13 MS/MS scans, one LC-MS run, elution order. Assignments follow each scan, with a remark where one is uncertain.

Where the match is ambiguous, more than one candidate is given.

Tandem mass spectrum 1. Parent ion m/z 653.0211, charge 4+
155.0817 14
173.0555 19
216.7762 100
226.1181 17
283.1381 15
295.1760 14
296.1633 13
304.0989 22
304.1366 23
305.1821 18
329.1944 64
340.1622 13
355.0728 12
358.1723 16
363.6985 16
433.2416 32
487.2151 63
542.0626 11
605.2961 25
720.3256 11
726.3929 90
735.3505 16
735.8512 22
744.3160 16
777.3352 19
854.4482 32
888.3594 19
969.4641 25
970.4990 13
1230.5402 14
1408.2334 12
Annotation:
305.1821: y3
433.2416: y5
605.2961: y7
720.3256: y8
777.3352: y9
295.1760: b3-H2O
296.1633: b3-NH3
First choice: QALEEKEKDDDDEDGDGDGDGATGK
Chance of being right: 60%
Runners-up: none in contention

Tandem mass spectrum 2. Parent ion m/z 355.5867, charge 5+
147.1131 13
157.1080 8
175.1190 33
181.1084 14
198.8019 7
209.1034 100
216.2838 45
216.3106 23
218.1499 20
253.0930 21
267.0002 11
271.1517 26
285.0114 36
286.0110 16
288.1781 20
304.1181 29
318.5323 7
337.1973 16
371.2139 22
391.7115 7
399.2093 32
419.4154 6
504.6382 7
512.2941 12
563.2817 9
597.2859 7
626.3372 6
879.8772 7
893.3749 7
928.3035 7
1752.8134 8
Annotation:
175.1190: y1
391.7115: y5^2+
563.2817: y8^2+
271.1517: b2
399.2093: b3
512.2941: b4
157.1080: y1-H2O
371.2139: a3
First choice: RNQLHDEVHQWRR
Chance of being right: 99%
Runners-up: none in contention

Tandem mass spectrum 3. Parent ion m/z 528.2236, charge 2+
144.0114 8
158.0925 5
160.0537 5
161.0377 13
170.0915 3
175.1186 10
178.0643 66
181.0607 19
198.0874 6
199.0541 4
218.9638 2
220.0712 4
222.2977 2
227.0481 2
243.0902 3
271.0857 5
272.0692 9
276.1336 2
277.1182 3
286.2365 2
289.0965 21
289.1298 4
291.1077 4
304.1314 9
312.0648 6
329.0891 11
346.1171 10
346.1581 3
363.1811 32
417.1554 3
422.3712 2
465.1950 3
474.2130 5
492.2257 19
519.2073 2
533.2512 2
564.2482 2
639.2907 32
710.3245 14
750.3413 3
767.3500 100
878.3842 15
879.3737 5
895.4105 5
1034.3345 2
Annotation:
175.1186: y1
363.1811: y3
492.2257: y4
639.2907: y5
710.3245: y6
767.3500: y7
895.4105: y8
289.0965: b2
346.1171: b3
417.1554: b4
158.0925: y1-NH3
289.1298: y2-NH3
346.1581: y3-NH3
474.2130: y4-H2O
878.3842: y8-NH3
271.0857: b2-H2O
272.0692: b2-NH3
329.0891: b3-NH3
276.1336: GAF internal
277.1182: FE internal
First choice: C[+57.0215]QGAFEGMR
Chance of being right: 99%
Runners-up: none in contention

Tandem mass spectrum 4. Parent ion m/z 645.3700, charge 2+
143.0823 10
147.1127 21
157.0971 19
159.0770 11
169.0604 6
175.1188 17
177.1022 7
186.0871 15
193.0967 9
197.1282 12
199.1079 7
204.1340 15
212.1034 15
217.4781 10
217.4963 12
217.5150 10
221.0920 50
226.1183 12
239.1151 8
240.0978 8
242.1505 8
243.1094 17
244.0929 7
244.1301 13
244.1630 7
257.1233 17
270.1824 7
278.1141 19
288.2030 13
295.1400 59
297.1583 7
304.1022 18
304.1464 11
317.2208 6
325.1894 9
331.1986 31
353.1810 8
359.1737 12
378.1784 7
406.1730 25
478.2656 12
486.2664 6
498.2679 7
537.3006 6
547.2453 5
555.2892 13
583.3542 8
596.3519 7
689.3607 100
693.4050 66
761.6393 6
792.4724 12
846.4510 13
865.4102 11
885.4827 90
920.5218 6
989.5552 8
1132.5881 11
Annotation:
175.1188: y1
288.2030: y2
596.3519: y6
693.4050: y7
792.4724: y8
242.1505: b3
498.2679: b6
First choice: LGAGAQVPPGPGLR
Chance of being right: 90%
Runners-up: none in contention
Likely also present: YGGQPVPNFPSK (2+, m/z 645.83): y1 147.1127, b2 221.0920, b3 278.1141, y3 331.1986, b4 406.1730, y4 478.2656, y6 689.3607, y8 885.4827

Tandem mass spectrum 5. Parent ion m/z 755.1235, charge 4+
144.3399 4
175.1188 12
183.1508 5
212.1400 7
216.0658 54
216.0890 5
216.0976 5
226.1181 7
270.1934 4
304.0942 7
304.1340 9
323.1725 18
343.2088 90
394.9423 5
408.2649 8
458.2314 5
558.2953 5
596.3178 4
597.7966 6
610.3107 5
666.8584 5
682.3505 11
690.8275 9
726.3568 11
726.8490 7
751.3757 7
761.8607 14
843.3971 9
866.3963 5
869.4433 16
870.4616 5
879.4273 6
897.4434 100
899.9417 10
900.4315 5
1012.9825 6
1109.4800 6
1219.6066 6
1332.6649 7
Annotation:
175.1188: y1
343.2088: y3
458.2314: y4
597.7966: y11^2+
690.8275: y13^2+
726.3568: y14^2+
761.8607: y15^2+
843.3971: y16^2+
899.9417: y17^2+
726.8490: y27^4+
270.1934: b2
682.3505: b6
897.4434: b8
1219.6066: b11
610.3107: b11^2+
666.8584: b12^2+
596.3178: y5-H2O
751.3757: b7-H2O
879.4273: b8-H2O
869.4433: a8
216.0976: SQ internal
226.1181: QP internal
323.1725: QPP internal
First choice: IRGPEESQPPQLYAAGEGEEPAPRDPAR
Chance of being right: 90%
Runners-up: none in contention

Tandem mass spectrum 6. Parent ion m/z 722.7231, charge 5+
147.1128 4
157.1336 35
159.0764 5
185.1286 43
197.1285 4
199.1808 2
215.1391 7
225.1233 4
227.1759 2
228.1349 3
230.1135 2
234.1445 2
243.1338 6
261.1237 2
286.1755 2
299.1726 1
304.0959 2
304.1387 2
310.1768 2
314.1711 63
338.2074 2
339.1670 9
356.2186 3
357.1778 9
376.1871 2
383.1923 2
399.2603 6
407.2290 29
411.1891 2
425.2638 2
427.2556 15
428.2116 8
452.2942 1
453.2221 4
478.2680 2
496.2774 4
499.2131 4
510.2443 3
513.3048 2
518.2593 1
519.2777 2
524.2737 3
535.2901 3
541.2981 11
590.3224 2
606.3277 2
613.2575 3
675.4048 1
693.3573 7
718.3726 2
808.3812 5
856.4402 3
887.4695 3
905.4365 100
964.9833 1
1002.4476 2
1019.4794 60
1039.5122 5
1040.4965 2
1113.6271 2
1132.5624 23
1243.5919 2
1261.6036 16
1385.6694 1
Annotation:
425.2638: y3
675.4048: y5
338.2074: y5^2+
887.4695: y7
856.4402: y14^2+
159.0764: b2
230.1135: b3
First choice: TGAC[+57.0215]MC[+57.0215]RPNTQGSTC[+57.0215]SEPAQDHYLPDLHHLR
Chance of being right: 60%
Runners-up: none in contention
Likely also present: AIEINPDSAQPYK (2+, m/z 723.37): y1 147.1128, b2 185.1286, y2 310.1768, b3 314.1711, y3 407.2290, b4 427.2556, y4 535.2901, b5 541.2981, y5 606.3277, y6 693.3573, y7 808.3812, y8 905.4365, y9 1019.4794, b10 1039.5122, y10 1132.5624, y11 1261.6036

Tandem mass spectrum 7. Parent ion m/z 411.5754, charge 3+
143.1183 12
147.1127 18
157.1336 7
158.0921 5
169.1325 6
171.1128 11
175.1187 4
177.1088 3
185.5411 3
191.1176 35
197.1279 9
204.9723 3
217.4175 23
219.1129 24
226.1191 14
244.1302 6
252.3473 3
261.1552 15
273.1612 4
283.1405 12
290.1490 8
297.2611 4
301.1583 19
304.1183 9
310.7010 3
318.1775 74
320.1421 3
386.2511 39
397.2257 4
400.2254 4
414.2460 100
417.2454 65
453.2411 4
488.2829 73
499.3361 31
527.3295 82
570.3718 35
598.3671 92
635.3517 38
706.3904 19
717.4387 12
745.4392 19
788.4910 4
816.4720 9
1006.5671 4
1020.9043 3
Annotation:
147.1127: y1
261.1552: y2
318.1775: y3
417.2454: y4
488.2829: y5
635.3517: y6
706.3904: y7
301.1583: b3
414.2460: b4
527.3295: b5
598.3671: b6
745.4392: b7
816.4720: b8
244.1302: y2-NH3
386.2511: a4
499.3361: a5
570.3718: a6
717.4387: a7
143.1183: GI-CO internal
171.1128: GI internal
191.1176: AF-CO internal
219.1129: AF internal
290.1490: AFA internal
First choice: RSGILAFAVGNK
Chance of being right: 99%
Runners-up: none in contention

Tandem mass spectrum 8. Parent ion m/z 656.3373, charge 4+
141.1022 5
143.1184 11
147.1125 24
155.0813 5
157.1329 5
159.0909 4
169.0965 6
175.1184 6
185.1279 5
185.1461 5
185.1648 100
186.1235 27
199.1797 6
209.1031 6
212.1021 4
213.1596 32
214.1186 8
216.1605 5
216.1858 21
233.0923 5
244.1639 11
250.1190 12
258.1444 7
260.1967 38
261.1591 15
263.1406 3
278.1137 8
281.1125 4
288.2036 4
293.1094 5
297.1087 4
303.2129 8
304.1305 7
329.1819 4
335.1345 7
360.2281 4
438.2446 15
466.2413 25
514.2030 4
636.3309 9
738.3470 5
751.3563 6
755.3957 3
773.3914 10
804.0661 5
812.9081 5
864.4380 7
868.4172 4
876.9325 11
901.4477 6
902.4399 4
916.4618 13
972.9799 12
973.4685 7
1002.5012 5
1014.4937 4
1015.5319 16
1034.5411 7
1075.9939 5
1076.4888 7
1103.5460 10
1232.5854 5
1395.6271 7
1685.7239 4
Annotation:
147.1125: y1
260.1967: y2
636.3309: y5
773.3914: y6
901.4477: y7
1002.5012: y8
1103.5460: y9
1232.5854: y10
972.9799: y18^2+
804.0661: y23^3+
213.1596: b2
916.4618: b19-H2O^2+
185.1648: a2
141.1022: PA-CO internal
155.0813: PG internal
157.1329: IA-CO internal
169.0965: PA internal
185.1279: IA internal
209.1031: AH internal
258.1444: SGI internal
263.1406: VY internal
329.1819: SGIA internal
514.2030: HFND internal
First choice: LVSGIAHPGPAAGVYETTQHFNDIK
Chance of being right: 90%
Runners-up: none in contention

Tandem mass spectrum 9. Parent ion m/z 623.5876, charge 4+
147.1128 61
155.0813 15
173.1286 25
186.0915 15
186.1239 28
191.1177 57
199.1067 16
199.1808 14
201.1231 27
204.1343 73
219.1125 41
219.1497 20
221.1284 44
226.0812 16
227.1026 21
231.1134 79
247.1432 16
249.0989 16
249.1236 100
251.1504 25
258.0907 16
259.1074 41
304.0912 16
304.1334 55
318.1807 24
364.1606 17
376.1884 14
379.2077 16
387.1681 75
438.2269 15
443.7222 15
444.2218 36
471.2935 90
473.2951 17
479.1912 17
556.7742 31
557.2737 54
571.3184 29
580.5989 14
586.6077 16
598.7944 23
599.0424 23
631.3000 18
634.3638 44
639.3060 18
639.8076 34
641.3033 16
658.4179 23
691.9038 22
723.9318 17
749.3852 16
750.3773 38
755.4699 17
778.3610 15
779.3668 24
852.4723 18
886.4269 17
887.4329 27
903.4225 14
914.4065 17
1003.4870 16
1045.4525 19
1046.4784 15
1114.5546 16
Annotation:
147.1128: y1
658.4179: y11^2+
723.9318: y12^2+
852.4723: y14^2+
219.1125: b2
318.1807: b3
1003.4870: b17^2+
191.1177: a2
First choice: AFVVENQPC[+57.0215]MPQTLHRPLILK
Chance of being right: 90%
Runners-up: none in contention

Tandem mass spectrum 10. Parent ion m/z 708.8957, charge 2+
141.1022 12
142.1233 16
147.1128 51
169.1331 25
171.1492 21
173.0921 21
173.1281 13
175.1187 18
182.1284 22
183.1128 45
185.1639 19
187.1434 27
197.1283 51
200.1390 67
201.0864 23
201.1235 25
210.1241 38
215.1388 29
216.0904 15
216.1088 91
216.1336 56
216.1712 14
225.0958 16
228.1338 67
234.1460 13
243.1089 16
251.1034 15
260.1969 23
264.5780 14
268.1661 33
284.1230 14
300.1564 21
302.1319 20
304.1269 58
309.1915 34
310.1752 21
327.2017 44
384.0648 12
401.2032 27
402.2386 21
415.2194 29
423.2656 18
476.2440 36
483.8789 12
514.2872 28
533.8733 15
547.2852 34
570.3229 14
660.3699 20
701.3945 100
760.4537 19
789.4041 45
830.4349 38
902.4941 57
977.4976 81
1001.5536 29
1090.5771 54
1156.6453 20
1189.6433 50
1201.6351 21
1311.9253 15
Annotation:
175.1187: y1
701.3945: y7
830.4349: y8
977.4976: y9
1090.5771: y10
1189.6433: y11
228.1338: b2
327.2017: b3
210.1241: b2-H2O
309.1915: b3-H2O
310.1752: b3-NH3
423.2656: b4-NH3
570.3229: b5-NH3
200.1390: a2
First choice: QVVIFEPSGATLR
Chance of being right: 99%
Runners-up: none in contention

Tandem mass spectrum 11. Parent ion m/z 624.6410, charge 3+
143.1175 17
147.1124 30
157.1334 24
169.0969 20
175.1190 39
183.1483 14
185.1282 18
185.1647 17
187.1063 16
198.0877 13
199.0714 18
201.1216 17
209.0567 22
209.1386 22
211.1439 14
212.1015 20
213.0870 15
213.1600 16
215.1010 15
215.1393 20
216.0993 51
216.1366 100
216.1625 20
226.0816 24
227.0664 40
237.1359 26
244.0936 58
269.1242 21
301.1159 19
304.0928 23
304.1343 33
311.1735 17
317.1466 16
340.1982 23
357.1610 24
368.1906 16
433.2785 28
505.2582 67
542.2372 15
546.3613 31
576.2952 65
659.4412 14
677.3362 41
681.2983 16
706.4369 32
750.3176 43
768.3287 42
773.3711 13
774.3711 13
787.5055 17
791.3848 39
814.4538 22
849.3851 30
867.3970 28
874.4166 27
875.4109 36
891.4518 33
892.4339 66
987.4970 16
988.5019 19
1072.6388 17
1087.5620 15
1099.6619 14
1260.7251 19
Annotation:
175.1190: y1
505.2582: y4
576.2952: y5
677.3362: y6
791.3848: y7
892.4339: y8
237.1359: b2
681.2983: b5
768.3287: b6
867.3970: b7
849.3851: b15^2+
773.3711: y7-H2O
774.3711: y7-NH3
874.4166: y8-H2O
875.4109: y8-NH3
987.4970: y9-H2O
988.5019: y9-NH3
1087.5620: y10-NH3
750.3176: b6-H2O
209.1386: a2
317.1466: TNT internal
First choice: HVEWESVLTNTAGC[+57.0215]LR
Chance of being right: 99%
Runners-up: none in contention
Likely also present: DQGPNVC[+57.0215]ALQQILGTKK (3+, m/z 624.00): y1 147.1124, b2 244.0936, b3 301.1159, y4 433.2785, y5 546.3613, y6 659.4412, y7 787.5055

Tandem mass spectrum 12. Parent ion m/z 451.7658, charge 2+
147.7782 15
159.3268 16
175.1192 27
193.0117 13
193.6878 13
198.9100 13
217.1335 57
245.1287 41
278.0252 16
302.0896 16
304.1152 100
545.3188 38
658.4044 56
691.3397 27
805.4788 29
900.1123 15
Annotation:
175.1192: y1
545.3188: y4
658.4044: y5
805.4788: y6
245.1287: b2
217.1335: a2
First choice: PFLWLAR
Chance of being right: 85%
Runners-up: none in contention

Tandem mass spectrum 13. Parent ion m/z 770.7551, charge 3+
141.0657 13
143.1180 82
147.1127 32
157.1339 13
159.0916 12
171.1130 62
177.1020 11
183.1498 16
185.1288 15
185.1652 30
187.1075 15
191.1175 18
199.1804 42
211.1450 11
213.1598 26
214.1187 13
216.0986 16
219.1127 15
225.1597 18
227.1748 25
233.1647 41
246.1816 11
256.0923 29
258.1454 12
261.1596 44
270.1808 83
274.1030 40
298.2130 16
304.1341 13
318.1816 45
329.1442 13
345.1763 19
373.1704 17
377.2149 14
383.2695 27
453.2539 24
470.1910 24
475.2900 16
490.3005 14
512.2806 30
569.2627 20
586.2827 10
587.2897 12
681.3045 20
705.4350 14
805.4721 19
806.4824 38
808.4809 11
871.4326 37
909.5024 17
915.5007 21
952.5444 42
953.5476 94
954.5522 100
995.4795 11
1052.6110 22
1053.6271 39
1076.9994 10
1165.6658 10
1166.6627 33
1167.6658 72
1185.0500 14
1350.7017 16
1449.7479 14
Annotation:
147.1127: y1
909.5024: y8
1350.7017: y13
915.5007: y18^2+
261.1596: b2
318.1816: b3
233.1647: a2
First choice: IFGYPIGIVGNNGVLFSESAKK
Chance of being right: 90%
Runners-up: none in contention

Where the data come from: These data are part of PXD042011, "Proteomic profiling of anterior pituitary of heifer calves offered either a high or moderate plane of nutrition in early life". Sample species: Bos taurus. Recorded for this sample: material: anterior pituitary; time: 21 weeks of age. Digest: trypsin. Setup: Q Exactive HF, HCD.